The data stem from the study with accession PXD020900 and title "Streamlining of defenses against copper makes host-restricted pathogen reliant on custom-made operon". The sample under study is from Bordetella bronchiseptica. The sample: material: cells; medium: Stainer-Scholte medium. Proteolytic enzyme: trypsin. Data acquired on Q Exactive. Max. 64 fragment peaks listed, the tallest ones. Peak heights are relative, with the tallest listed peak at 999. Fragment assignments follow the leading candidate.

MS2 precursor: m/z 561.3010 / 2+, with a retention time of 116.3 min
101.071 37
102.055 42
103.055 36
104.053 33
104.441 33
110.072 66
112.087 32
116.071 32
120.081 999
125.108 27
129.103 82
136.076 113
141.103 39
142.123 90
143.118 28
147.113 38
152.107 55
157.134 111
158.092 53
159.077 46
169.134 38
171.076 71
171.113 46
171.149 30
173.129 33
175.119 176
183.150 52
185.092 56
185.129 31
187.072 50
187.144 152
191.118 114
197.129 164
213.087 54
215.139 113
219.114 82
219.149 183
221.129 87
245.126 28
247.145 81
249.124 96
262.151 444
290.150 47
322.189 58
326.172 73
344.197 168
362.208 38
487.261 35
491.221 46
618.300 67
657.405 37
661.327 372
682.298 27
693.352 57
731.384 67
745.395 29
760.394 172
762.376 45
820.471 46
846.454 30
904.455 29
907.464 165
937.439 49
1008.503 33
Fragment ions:
ion	m/z
y1 +R	175.12
y2 +S	262.15
y4 +ND	491.22
y6 +VA	661.33
y7 +V	760.39
y8 +F	907.46
y9 +T	1008.50
b2 +LT	215.14
b3 +F	362.21
y1-NH3	158.09
y2-NH3	245.13
b2-H2O	197.13
b3-H2O	344.20
a2	187.14
int(VA-CO)	143.12
int(VA)	171.11
int(FV-CO)	219.15
int(TF-CO)	221.13
int(FV)	247.15
int(TF)	249.12
Imm-R-NH3	112.09
Imm-F	120.08
Top candidate: LTFVVANDSR
Match confidence: 0.99
Modifications: none; Chemical formula: C49H80N14O16; Calculated monoisotopic mass: 1120.5877 Da; Mass error: -0.2 ppm; Intensity explained: 63%; Bonds covered: 7 of 9; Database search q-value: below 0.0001; Observed mass: 1120.587 Da; Order taken from the database: V5-A6, N7-D8